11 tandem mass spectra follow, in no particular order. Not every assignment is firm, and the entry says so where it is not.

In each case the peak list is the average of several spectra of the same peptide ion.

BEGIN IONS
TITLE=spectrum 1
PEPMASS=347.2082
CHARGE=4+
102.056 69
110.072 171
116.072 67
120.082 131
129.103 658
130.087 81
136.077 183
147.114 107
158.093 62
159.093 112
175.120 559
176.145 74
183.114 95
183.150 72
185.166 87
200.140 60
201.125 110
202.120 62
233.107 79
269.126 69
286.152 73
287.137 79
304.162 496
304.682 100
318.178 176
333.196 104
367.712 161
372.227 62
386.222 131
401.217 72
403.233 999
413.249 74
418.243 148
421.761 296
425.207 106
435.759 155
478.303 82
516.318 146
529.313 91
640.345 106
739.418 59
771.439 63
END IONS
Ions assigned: 175.120 (y_1+ +R) | 304.162 (y_2+ +E) | 403.233 (y_3+ +V) | 202.120 (y_3++) | 516.318 (y_4+ +L) | 200.140 (b_2+ +KA) | 401.217 (b_5+ +SGG) | 529.313 (b_6+ +K) | 771.439 (b_8+ +IE) | 386.222 (b_8++) | 435.759 (b_9++ +V) | 158.093 (y_1-NH3+) | 286.152 (y_2-H2O+) | 287.137 (y_2-NH3+) | 183.114 (b_2-NH3+) | 102.056 (E immonium)
Matches:
1. KASGGKIEVLVER - secure
Cleavages seen: 8 of 12

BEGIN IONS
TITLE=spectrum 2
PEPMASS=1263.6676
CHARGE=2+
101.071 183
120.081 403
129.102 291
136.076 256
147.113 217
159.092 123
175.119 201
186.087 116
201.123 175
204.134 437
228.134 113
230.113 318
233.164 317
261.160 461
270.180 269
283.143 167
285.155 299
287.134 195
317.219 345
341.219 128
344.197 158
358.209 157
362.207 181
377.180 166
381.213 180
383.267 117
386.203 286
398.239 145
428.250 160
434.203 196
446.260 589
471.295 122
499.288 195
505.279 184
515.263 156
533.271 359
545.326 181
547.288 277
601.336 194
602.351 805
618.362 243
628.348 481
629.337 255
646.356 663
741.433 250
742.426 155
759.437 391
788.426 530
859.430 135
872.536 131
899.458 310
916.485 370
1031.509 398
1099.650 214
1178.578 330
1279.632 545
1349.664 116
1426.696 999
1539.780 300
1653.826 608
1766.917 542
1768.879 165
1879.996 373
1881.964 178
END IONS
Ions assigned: 147.113 (y_1+ +K) | 204.134 (y_2+ +G) | 317.219 (y_3+ +L) | 446.260 (y_4+ +E) | 545.326 (y_5+ +V) | 602.351 (y_6+ +G) | 788.426 (y_7+ +W) | 916.485 (y_8+ +Q) | 1031.509 (y_9+ +D) | 1178.578 (y_10+ +F) | 1279.632 (y_11+ +T) | 1426.696 (y_12+ +F) | 1539.780 (y_13+ +I) | 261.160 (b_2+ +IF) | 362.207 (b_3+ +T) | 547.288 (b_5+ +QG) | 646.356 (b_6+ +V) | 759.437 (b_7+ +I) | 129.102 (y_1-H2O+) | 428.250 (y_4-H2O+) | 899.458 (y_8-NH3+) | 344.197 (b_3-H2O+) | 628.348 (b_6-H2O+) | 629.337 (b_6-NH3+) | 741.433 (b_7-H2O+) | 233.164 (a_2+) | 618.362 (a_6+) | 186.087 (QG internal) | 230.113 (TQ internal) | 270.180 (GVI internal) | 285.155 (QGV internal) | 287.134 (TQG internal) | 377.180 (FTQ internal) | 383.267 (GVIL internal) | 386.203 (TQGV internal) | 398.239 (QGVI internal) | 434.203 (FTQG internal) | 101.071 (Q immonium) | 120.081 (F immonium) | 159.092 (W immonium) | 742.426 (b_7-H2O+ isotope)
Matches:
1. IFTQGVILN(deam)IFTFDQWGVELGK - secure
Cleavages seen: 18 of 21

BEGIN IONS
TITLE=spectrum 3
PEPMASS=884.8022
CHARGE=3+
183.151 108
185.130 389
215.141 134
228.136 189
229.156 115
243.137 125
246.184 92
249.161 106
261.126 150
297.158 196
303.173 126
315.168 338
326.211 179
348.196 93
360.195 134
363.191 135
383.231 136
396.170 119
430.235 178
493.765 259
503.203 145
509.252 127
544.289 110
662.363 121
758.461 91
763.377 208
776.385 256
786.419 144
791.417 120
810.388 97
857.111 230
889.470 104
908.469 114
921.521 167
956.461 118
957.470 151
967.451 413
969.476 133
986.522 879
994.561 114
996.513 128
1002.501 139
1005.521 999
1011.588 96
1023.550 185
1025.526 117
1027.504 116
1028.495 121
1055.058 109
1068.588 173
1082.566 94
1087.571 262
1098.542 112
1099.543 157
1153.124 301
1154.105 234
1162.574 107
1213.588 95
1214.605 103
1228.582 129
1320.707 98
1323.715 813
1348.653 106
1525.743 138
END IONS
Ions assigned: 363.191 (y_3+ +SEK) | 776.385 (y_7+) | 889.470 (y_8+ +L) | 986.522 (y_9+ +P) | 493.765 (y_9++) | 1087.571 (y_10+ +T) | 544.289 (y_10++) | 908.469 (y_16++) | 1005.521 (y_18++ +PP) | 1055.058 (y_19++ +V) | 1153.124 (y_21++ +PV) | 185.130 (b_2+ +IA) | 348.196 (b_3+ +Y) | 996.513 (y_18-H2O++) | 297.158 (QVS-H2O internal) | 315.168 (QVS internal) | 360.195 (YPV internal)
Matches:
1. IAYPVVPPHVEYSLTPLGEQVSEK - probable
Cleavages seen: 10 of 23

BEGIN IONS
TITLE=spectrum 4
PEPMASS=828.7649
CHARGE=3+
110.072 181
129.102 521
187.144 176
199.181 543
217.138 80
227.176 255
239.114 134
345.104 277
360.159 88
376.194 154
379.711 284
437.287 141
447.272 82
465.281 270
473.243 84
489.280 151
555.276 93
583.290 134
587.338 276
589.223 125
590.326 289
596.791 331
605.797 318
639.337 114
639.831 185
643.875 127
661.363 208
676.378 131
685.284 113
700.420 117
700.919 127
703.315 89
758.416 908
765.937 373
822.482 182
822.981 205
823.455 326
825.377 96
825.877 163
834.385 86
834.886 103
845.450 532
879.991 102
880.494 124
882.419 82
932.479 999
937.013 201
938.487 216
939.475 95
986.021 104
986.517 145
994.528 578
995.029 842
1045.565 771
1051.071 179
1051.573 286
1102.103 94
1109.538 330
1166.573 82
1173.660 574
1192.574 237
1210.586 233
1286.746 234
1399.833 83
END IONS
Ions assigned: 227.176 (b_2+ +II) | 465.281 (b_4+ +TH) | 676.378 (b_6+ +PN) | 823.455 (b_7+ +F) | 1109.538 (b_10+ +N(deam)GN) | 555.276 (b_10++) | 1210.586 (b_11+ +T) | 605.797 (b_11++) | 834.385 (b_15++) | 447.272 (b_4-H2O+) | 1192.574 (b_11-H2O+) | 596.791 (b_11-H2O++) | 825.377 (b_15-H2O++) | 825.877 (b_15-NH3++) | 882.419 (b_16-NH3++) | 199.181 (a_2+) | 437.287 (a_4+) | 345.104 (DND internal) | 360.159 (DIM internal) | 473.243 (DIML internal) | 110.072 (H immonium) | 834.886 (b_15++ isotope)
Matches:
1. IITHPNFN(deam)GNTLDNDIMLIKLS - favoured
2. IITHPNFNGN(deam)TLDNDIMLIKLS - outside chance

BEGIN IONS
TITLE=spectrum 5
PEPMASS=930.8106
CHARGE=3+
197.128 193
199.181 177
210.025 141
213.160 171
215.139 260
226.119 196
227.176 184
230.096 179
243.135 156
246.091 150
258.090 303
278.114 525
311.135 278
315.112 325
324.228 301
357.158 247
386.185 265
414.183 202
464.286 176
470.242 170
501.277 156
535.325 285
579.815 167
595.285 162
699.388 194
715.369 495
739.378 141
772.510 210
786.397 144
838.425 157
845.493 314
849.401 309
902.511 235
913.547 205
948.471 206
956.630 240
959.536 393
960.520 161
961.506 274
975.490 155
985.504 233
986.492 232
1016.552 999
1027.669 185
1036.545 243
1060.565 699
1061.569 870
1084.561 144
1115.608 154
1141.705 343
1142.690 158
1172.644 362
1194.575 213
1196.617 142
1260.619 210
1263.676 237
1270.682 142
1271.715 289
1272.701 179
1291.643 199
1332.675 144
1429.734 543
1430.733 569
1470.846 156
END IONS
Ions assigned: 464.286 (y_4+) | 535.325 (y_5+ +A) | 845.493 (y_9+) | 902.511 (y_10+ +G) | 959.536 (y_11+ +G) | 1016.552 (y_12+ +G) | 1115.608 (y_13+ +V) | 1172.644 (y_14+ +G) | 1332.675 (y_15+ +C(cam)) | 1429.734 (y_16+ +P) | 715.369 (y_16++) | 1196.617 (y_24++) | 213.160 (b_2+ +IV) | 986.492 (b_9+) | 315.112 (PC(cam)G internal) | 414.183 (PC(cam)GV internal) | 1430.733 (y_16+ isotope)
Matches:
1. IVDADN(deam)PLFVYLPC(cam)GVGGGPGGVAFGLK - probable
Cleavages seen: 13 of 27

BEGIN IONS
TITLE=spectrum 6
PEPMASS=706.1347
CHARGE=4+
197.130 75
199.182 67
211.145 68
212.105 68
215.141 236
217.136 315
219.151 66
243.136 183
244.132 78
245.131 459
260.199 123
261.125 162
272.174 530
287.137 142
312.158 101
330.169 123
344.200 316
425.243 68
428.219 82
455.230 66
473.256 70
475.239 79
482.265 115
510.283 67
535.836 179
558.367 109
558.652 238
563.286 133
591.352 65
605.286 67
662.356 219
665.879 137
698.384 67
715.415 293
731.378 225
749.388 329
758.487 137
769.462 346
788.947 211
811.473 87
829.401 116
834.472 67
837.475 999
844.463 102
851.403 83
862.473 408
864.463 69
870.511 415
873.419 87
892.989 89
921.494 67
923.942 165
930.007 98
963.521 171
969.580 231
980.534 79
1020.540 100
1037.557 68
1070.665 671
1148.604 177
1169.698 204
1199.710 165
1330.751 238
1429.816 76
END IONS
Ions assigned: 260.199 (y_2+ +LK) | 558.367 (y_5+ +GQL) | 758.487 (y_7+ +TV) | 1070.665 (y_10+ +PSK) | 535.836 (y_10++) | 1199.710 (y_11+ +E) | 1330.751 (y_12+ +M) | 665.879 (y_12++) | 1429.816 (y_13+ +V) | 715.415 (y_13++) | 788.947 (y_14++ +F) | 837.475 (y_15++ +P) | 558.652 (y_15+++) | 930.007 (y_17++ +GQ) | 980.534 (y_18++ +T) | 563.286 (b_5+) | 662.356 (b_6+ +V) | 749.388 (b_7+ +S) | 862.473 (b_8+ +L) | 963.521 (b_9+ +T) | 482.265 (b_9++) | 1020.540 (b_10+ +G) | 1148.604 (b_11+ +Q) | 591.352 (y_11-H2O++) | 892.989 (y_16-NH3++) | 921.494 (y_17-NH3++) | 731.378 (b_7-H2O+) | 844.463 (b_8-H2O+) | 473.256 (b_9-H2O++) | 834.472 (a_8+) | 197.130 (LT-H2O internal) | 215.141 (LT internal) | 217.136 (PF-CO internal) | 245.131 (PF internal) | 287.137 (TGQ internal) | 344.200 (PFV internal) | 475.239 (PFVM internal)
Matches:
1. KFTGEVSLTGQPFVMEPSKTVGQLLK - secure
Cleavages seen: 15 of 25

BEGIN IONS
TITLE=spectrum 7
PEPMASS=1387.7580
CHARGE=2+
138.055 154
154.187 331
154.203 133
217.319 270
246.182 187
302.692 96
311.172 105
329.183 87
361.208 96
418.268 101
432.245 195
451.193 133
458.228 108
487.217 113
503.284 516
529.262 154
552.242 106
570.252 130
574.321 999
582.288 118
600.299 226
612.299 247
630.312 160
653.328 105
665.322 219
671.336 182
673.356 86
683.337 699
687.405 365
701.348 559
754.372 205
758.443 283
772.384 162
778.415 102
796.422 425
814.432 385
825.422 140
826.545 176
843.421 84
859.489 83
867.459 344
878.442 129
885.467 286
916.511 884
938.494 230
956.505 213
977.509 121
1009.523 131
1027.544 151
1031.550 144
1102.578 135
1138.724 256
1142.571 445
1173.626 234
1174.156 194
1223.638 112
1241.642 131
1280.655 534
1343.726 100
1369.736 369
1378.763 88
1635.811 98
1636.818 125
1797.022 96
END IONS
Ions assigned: 418.268 (y_4+) | 826.545 (y_8+) | 1138.724 (y_11+ +PSK) | 329.183 (b_3+ +ISQ) | 878.442 (b_8+) | 977.509 (b_9+ +V) | 1636.818 (b_15+) | 311.172 (b_3-H2O+) | 1378.763 (parent-H2O++)
Matches:
1. ISQVPTHDVGPYQN(deam)VPSKPVVILSAK - probable
Cleavages seen: 6 of 25

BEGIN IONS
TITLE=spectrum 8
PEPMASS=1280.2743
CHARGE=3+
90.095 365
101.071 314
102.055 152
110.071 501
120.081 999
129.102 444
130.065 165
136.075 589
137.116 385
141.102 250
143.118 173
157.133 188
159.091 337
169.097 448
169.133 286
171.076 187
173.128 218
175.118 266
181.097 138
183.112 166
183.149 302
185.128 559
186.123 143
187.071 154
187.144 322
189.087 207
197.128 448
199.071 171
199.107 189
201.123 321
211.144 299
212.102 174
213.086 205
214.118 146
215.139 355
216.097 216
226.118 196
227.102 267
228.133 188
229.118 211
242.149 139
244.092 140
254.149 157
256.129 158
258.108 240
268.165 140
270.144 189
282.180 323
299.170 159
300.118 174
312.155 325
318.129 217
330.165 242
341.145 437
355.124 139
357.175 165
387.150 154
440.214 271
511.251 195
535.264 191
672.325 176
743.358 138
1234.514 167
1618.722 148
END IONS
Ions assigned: 175.118 (y_1+ +R) | 535.264 (y_5+) | 672.325 (y_6+ +H) | 743.358 (y_7+ +A) | 1234.514 (y_11+) | 1618.722 (y_15+) | 215.139 (b_2+ +IT) | 330.165 (b_3+ +D) | 197.128 (b_2-H2O+) | 312.155 (b_3-H2O+) | 187.144 (a_2+) | 300.118 (TDT-H2O internal) | 318.129 (TDT internal) | 102.055 (E immonium) | 110.071 (H immonium) | 120.081 (F immonium) | 136.075 (Y immonium)
Matches:
1. ITDTSSVFNTDLLYTIELGHGLN(deam)VAEC(cam)MAHSAMAR - uncertain
2. ITDTSSVFN(deam)TDLLYTIELGHGLNVAEC(cam)MAHSAMAR - outside chance

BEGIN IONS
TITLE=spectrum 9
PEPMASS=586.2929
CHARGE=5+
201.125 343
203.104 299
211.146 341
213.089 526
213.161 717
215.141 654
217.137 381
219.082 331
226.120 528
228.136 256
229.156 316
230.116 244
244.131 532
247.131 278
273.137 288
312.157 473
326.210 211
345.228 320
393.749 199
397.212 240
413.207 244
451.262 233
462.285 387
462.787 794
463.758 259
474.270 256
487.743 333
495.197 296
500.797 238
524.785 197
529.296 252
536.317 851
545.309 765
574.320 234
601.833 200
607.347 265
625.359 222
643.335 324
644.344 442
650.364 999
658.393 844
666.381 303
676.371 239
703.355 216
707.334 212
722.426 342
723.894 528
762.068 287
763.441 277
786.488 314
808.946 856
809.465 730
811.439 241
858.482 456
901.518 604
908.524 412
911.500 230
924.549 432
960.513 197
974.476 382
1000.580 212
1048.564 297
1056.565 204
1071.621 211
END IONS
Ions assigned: 345.228 (y_3+ +GIR) | 474.270 (y_4+ +E) | 545.309 (y_5+ +A) | 658.393 (y_6+ +L) | 786.488 (y_7+ +K) | 393.749 (y_7++) | 901.518 (y_8+ +D) | 451.262 (y_8++) | 1000.580 (y_9+ +V) | 500.797 (y_9++) | 1071.621 (y_10+ +A) | 536.317 (y_10++) | 601.833 (y_11++ +M) | 650.364 (y_12++ +P) | 703.355 (y_18+++) | 215.141 (b_2+ +IT) | 707.334 (b_6+) | 413.207 (b_4-H2O+) | 495.197 (HNQD internal)
Matches:
1. ITESEFLWQHNQDPMAVDKLAEGIR - secure
Cleavages seen: 13 of 24

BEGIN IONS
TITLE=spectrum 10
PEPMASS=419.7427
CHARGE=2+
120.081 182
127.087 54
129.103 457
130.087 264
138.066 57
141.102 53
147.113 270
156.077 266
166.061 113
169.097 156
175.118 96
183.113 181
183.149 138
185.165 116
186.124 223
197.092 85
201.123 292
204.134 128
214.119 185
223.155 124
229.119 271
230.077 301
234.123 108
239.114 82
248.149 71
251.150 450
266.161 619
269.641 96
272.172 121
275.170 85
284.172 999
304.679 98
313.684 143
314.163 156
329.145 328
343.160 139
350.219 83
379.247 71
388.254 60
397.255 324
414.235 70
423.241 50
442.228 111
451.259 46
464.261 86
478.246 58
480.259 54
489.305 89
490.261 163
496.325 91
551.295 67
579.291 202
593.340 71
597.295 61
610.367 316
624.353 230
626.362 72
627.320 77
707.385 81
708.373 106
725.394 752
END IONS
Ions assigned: 147.113 (y_1+ +K) | 284.172 (y_2+ +H) | 397.255 (y_3+ +I) | 496.325 (y_4+ +V) | 610.367 (y_5+ +N) | 725.394 (y_6+ +D) | 229.119 (b_2+ +ID) | 343.160 (b_3+ +N) | 442.228 (b_4+ +V) | 129.103 (y_1-H2O+) | 130.087 (y_1-NH3+) | 266.161 (y_2-H2O+) | 379.247 (y_3-H2O+) | 593.340 (y_5-NH3+) | 707.385 (y_6-H2O+) | 708.373 (y_6-NH3+) | 201.123 (a_2+) | 414.235 (a_4+) | 329.145 (DNV internal) | 350.219 (VIH internal) | 464.261 (NVIH internal)
Matches:
1. IDNVIHK - secure
Cleavages seen: 6 of 6

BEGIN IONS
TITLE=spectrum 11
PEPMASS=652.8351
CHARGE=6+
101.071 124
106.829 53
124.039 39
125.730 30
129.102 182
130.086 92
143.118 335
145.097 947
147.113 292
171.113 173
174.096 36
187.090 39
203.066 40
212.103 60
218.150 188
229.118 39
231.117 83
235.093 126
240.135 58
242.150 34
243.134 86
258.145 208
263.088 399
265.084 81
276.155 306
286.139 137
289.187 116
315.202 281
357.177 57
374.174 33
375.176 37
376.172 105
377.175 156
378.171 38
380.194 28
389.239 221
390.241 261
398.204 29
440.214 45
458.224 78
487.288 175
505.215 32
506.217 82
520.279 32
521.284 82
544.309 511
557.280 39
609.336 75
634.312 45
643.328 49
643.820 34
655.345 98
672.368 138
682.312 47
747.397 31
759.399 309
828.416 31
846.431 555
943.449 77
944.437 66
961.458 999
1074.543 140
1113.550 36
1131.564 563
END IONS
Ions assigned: 147.113 (y_1+ +K) | 218.150 (y_2+ +A) | 289.187 (y_3+ +A) | 145.097 (y_3++) | 487.288 (y_5+ +PT) | 544.309 (y_6+ +G) | 672.368 (y_7+ +Q) | 759.399 (y_8+ +S) | 846.431 (y_9+ +S) | 961.458 (y_10+ +D) | 1074.543 (y_11+ +L) | 1131.564 (y_12+ +G) | 129.102 (y_1-H2O+) | 130.086 (y_1-NH3+) | 655.345 (y_7-NH3+) | 828.416 (y_9-H2O+) | 943.449 (y_10-H2O+) | 944.437 (y_10-NH3+) | 1113.550 (y_12-H2O+) | 557.280 (y_12-H2O++) | 643.328 (y_14-H2O++) | 643.820 (y_14-NH3++) | 143.118 (GL-CO internal) | 171.113 (GL internal) | 203.066 (DS internal) | 229.118 (LD internal) | 242.150 (AGL internal) | 243.134 (EL internal) | 286.139 (GLD internal) | 357.177 (AGLD internal) | 101.071 (Q immonium)
Matches:
1. ILMISPGATN(deam)PELTQRGYQHIMRTAGLDSSQGPTAAK - probable
Cleavages seen: 11 of 36

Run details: The specimen is from Escherichia coli. Fragmentation | HCD.